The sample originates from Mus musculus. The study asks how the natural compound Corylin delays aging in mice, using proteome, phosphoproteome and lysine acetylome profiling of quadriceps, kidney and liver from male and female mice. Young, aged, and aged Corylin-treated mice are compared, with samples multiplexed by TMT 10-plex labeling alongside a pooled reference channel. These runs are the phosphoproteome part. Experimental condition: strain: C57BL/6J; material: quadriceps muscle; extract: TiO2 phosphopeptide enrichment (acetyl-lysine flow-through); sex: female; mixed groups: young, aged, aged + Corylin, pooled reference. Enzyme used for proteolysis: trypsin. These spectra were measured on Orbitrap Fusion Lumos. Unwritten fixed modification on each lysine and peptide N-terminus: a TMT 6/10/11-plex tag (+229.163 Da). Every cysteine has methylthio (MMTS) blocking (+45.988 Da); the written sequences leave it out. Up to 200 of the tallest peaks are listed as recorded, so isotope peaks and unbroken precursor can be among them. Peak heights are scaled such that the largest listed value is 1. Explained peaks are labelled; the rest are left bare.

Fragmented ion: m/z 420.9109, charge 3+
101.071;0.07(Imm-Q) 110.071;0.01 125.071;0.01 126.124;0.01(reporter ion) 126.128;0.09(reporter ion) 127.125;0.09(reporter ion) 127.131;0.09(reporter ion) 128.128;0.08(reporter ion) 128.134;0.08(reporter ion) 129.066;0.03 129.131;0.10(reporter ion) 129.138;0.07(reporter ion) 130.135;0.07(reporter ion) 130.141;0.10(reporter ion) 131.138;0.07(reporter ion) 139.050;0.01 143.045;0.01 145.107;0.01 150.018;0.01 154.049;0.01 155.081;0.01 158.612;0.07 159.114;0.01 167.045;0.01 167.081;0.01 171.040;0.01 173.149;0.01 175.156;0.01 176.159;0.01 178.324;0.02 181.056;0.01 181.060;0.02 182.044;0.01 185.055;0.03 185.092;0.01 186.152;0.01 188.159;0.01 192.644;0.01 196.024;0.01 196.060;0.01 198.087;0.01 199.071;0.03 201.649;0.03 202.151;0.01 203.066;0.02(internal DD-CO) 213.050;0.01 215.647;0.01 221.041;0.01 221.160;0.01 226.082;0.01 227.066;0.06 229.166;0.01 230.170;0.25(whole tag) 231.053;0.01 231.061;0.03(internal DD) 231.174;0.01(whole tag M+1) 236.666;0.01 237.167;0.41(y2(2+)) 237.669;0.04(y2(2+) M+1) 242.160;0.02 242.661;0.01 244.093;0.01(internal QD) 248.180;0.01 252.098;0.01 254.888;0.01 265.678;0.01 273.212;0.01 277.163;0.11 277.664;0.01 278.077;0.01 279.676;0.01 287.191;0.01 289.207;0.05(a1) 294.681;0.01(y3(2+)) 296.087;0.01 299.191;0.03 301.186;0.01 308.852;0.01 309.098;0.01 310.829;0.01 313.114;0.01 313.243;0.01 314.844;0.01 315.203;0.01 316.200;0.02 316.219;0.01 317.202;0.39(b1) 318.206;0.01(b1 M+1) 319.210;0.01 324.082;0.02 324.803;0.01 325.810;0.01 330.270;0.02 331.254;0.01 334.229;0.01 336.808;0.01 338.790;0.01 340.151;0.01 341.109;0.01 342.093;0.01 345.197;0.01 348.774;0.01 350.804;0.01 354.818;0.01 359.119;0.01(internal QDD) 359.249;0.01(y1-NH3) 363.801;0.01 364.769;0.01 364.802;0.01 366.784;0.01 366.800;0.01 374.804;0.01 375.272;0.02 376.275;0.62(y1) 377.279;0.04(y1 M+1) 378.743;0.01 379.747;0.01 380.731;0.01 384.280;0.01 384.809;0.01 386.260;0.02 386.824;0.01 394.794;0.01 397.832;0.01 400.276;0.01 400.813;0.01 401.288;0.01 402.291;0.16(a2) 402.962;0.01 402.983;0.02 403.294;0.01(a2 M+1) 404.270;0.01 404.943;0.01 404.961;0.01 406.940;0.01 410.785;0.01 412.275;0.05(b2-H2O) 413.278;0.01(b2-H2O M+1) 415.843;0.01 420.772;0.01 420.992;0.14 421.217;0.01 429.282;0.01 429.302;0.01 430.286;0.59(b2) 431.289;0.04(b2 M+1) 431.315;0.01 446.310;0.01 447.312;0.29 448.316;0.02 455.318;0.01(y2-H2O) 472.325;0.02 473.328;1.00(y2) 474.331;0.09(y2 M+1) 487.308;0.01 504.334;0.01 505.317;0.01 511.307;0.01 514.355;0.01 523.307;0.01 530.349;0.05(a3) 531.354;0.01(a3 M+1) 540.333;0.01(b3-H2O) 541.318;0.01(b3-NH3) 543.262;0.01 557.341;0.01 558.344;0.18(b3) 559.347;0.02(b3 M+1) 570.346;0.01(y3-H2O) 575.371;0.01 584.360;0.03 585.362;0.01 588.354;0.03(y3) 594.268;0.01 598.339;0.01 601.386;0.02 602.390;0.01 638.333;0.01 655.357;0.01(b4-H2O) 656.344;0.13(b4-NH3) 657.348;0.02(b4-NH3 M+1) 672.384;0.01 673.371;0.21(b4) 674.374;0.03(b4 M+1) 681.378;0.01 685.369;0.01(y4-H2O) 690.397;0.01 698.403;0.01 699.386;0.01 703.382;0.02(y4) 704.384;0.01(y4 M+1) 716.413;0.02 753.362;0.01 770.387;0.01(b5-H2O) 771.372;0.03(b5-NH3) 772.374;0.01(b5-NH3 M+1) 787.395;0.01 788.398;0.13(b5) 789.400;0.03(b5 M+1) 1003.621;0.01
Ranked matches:
#1 SLQDDPK, 98%
Modifications: only the fixed ones; Molecular formula: C49[13C]8H95N11[15N]2O18; Theoretical neutral mass: 1259.7127 Da; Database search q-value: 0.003; Protein match: Nebulin (Neb, A0A571BF58)